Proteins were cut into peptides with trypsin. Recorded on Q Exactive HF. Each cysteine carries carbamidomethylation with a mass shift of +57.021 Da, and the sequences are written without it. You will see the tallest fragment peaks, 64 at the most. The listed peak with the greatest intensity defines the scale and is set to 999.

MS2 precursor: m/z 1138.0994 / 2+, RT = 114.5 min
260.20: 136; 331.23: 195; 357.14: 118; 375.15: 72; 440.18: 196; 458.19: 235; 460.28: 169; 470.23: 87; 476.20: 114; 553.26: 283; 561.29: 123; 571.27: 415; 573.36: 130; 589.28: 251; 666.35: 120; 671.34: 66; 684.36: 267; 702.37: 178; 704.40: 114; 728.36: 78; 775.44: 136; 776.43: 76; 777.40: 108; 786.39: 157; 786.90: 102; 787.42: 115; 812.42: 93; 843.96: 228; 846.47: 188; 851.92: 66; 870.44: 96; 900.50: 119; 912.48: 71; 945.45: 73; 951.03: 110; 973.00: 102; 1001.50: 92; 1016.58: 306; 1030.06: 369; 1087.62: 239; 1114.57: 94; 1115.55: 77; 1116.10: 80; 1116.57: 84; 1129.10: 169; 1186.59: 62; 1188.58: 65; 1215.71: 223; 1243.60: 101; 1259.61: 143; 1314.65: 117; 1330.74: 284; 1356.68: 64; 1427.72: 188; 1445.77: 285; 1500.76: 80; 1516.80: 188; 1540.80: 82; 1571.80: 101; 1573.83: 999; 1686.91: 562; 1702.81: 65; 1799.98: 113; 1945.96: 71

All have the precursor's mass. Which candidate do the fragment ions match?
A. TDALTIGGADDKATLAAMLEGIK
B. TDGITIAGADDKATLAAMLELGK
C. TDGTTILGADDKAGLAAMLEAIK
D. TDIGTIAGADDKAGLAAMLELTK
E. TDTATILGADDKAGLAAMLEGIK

Result: C, TDGTTILGADDKAGLAAMLEAIK.

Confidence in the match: 99%
Explained peaks: 260.20 -> y2+ | 331.23 -> y3+ | 460.28 -> y4+ | 573.36 -> y5+ | 704.40 -> y6+ | 775.44 -> y7+ | 846.47 -> y8+ | 1016.58 -> y10+ | 1087.62 -> y11+ | 1215.71 -> y12+ | 1330.74 -> y13+ | 1445.77 -> y14+ | 1516.80 -> y15+ | 1573.83 -> y16+ | 787.42 -> y16++ | 1686.91 -> y17+ | 843.96 -> y17++ | 1799.98 -> y18+ | 900.50 -> y18++ | 951.03 -> y19++ | 1030.06 -> y21++ | 375.15 -> b4+ | 476.20 -> b5+ | 589.28 -> b6+ | 702.37 -> b7+ | 945.45 -> b10+ | 1188.58 -> b12+ | 1259.61 -> b13+ | 1500.76 -> b16+ | 1571.80 -> b17+ | 786.39 -> b17++ | 1702.81 -> b18+ | 851.92 -> b18++ | 973.00 -> b20++ | 357.14 -> b4-H2O+ | 458.19 -> b5-H2O+ | 571.27 -> b6-H2O+ | 684.36 -> b7-H2O+ | 812.42 -> b9-H2O+ | 777.40 -> b17-H2O++ | 561.29 -> a6+ | 1129.10 -> precursor-H2O++